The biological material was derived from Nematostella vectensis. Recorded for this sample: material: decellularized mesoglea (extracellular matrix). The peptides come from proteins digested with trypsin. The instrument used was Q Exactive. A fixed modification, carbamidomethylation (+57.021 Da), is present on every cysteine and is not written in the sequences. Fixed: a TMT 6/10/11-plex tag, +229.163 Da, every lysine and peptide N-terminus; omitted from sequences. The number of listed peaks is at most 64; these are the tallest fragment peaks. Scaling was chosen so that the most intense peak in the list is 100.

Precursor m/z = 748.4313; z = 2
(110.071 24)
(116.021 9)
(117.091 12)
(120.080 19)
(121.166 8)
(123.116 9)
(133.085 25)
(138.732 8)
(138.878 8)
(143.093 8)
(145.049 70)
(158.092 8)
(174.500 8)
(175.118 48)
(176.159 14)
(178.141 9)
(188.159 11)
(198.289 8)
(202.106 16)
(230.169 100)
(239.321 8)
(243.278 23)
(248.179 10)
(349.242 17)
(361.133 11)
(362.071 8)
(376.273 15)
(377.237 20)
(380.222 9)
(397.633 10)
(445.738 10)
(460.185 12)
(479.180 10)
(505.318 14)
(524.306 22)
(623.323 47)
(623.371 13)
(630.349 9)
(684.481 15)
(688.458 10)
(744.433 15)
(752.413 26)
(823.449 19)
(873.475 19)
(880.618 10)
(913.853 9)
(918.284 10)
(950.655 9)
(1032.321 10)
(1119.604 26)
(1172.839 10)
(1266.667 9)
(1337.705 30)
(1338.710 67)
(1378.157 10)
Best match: FFVEALSQGLR [0.90]
Chemical formula: C67[13C]4H111N16[15N]O18
Theoretical neutral mass: 1494.8398 Da
Intensity explained: 35%
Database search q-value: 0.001
Protein match: NADP-dependent 3-hydroxy acid dehydrogenase YdfG (NEMVEDRAFT_v1g53219, A7SXC4)
Measured neutral mass: 1494.848 Da
Peak assignments:
(110.071 24) = ?
(116.021 9) = ?
(117.091 12) = ?
(120.080 19) = Imm-F
(121.166 8) = ?
(123.116 9) = ?
(133.085 25) = ?
(138.732 8) = ?
(138.878 8) = ?
(143.093 8) = ?
(145.049 70) = ?
(158.092 8) = y1-NH3
(174.500 8) = ?
(175.118 48) = y1
(176.159 14) = ?
(178.141 9) = ?
(188.159 11) = ?
(198.289 8) = ?
(202.106 16) = ?
(230.169 100) = whole tag
(239.321 8) = ?
(243.278 23) = ?
(248.179 10) = ?
(349.242 17) = a1
(361.133 11) = ?
(362.071 8) = ?
(376.273 15) = ?
(377.237 20) = b1
(380.222 9) = ?
(397.633 10) = ?
(445.738 10) = ?
(460.185 12) = ?
(479.180 10) = ?
(505.318 14) = ?
(524.306 22) = b2
(623.323 47) = ?
(623.371 13) = b3
(630.349 9) = ?
(684.481 15) = ?
(688.458 10) = ?
(744.433 15) = y7
(752.413 26) = b4
(823.449 19) = b5
(873.475 19) = y8
(880.618 10) = ?
(913.853 9) = ?
(918.284 10) = ?
(950.655 9) = ?
(1032.321 10) = ?
(1119.604 26) = y10
(1172.839 10) = ?
(1266.667 9) = ?
(1337.705 30) = ?
(1338.710 67) = ?
(1378.157 10) = ?